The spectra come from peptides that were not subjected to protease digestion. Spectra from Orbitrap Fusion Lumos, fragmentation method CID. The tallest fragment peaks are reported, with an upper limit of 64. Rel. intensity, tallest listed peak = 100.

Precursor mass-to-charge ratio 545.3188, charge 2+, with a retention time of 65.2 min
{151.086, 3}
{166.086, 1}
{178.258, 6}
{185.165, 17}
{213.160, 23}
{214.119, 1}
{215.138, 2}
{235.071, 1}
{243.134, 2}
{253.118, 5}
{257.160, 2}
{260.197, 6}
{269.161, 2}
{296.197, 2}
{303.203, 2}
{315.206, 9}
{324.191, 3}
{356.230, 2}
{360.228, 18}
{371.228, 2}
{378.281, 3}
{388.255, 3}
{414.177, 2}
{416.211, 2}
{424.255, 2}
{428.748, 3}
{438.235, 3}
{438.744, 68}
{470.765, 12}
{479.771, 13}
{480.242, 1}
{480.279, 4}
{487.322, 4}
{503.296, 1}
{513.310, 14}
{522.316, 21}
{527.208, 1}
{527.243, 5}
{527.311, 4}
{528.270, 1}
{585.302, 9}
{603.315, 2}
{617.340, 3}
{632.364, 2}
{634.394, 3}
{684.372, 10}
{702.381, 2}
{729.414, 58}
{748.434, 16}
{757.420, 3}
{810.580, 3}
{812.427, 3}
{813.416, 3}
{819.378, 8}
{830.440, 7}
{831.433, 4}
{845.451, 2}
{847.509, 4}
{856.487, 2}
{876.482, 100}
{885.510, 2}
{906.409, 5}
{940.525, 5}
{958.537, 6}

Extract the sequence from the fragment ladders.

Precursor record: m/z 545.3188 | charge 2+ | neutral mass 1088.623 Da.

y ladder, starting at 19.018 for water plus a proton, read from the C-terminus:
y2 260.197: +241.179 = a gap consistent with K + L/I
y3 388.255: +128.058 = Q
y4 487.322: +99.067 = V
y5 634.394: +147.072 = F
y6 748.434: +114.040 = N
y7 847.509: +99.075 = V
From: last y ion; to: whole peptide (MH+); difference: 242.12 = a gap consistent with E + L/I, or K + N, or N + Q

b series | from N-terminus | start H+ (1.007):
b2 243.134: +242.127 = a gap consistent with E + L/I, or K + N
b? 603.315: +360.181 = unidentified residues
b? 702.381: +99.066 = V
b? 830.440: +128.059 = Q
b? 958.537: +128.097 = K
Difference between MH+ less water and the last b ion: 113.08 = L/I

What the steps support is [242.127 Da]VNFVQKL; they leave the rest open. L is written for L/I.

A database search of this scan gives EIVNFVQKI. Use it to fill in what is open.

EI accounts for the 242.127 gap (calc. 242.127).
Its calculated mass is 1088.623 Da, and the precursor gives 1088.623.

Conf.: very strong
Annotated peaks: y6 = 748.434, b8++ = 479.771, b8-H2O++ = 470.765, b6-H2O = 684.372, b5-H2O = 585.302, b7 = 830.440, b8 = 958.537, y2 = 260.197, b8-H2O = 940.525, y4 = 487.322, y7 = 847.509, y3 = 388.255, b3-H2O = 324.191, y5 = 634.394, b7-NH3 = 813.416, b7-H2O = 812.427, b4-H2O = 438.235, b6 = 702.381, internal VQK = 356.230, b5 = 603.315, a2 = 215.138, y7++ = 424.255, y3-NH3 = 371.228, b2 = 243.134, internal FVQK = 503.296
Likely also present: LVFPSEIVGK (2+), giving b2 = 213.160, y3 = 303.203, b3 = 360.228, y6 = 632.364, y7 = 729.414, y8 = 876.482, b8 = 885.510